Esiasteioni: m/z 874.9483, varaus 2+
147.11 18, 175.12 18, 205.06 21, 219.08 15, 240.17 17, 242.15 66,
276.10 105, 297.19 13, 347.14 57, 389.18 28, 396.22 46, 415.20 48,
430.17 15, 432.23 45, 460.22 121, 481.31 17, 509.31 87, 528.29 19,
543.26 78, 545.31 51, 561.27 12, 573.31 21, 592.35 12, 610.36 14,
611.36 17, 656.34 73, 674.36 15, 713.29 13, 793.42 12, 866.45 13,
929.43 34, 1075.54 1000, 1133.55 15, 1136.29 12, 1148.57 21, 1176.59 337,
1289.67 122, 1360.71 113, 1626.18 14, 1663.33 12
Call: LAGM(+15.99)ALTPADW(+31.99)QTVVK
ID confidence: 0.35
Neutral mass: 1747.882 Da
Peak annotations:
147.11 18 = y1, 175.12 18 = none, 205.06 21 = int. GM(+15.99), 219.08 15 = int. M(+15.99)A, 240.17 17 = none, 242.15 66 = b3,
276.10 105 = int. AGM(+15.99), 297.19 13 = none, 347.14 57 = int. AGM(+15.99)A, 389.18 28 = b4, 396.22 46 = b5-64, 415.20 48 = none,
430.17 15 = none, 432.23 45 = a5, 460.22 121 = b5, 481.31 17 = none, 509.31 87 = b6-64, 528.29 19 = none,
543.26 78 = none, 545.31 51 = a6, 561.27 12 = none, 573.31 21 = b6, 592.35 12 = none, 610.36 14 = b7-64,
611.36 17 = none, 656.34 73 = b7-18, 674.36 15 = b7, 713.29 13 = none, 793.42 12 = none, 866.45 13 = none,
929.43 34 = none, 1075.54 1000 = y9, 1133.55 15 = none, 1136.29 12 = none, 1148.57 21 = none, 1176.59 337 = y10,
1289.67 122 = y11, 1360.71 113 = y12, 1626.18 14 = none, 1663.33 12 = none

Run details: Organism of origin: Mus musculus. Desthiobiotinylated in vitro transcribed RNA probes on streptavidin beads incubated with differentiated CAD or N2a cell lysate; eluates TCA-precipitated, microwave-assisted trypsin digestion; nanoAcquity UPLC with Q Exactive, HCD; MaxQuant label-free. The sample: material: RNA pull-down eluate from differentiated neuronal cell lysate; extract: desthiobiotinylated RNA affinity purification. Enzyme: trypsin. Measurements were performed with Q Exactive HF as the instrument. Multiply charged fragments may be listed at their singly charged m/z, since the data were charge-deconvoluted.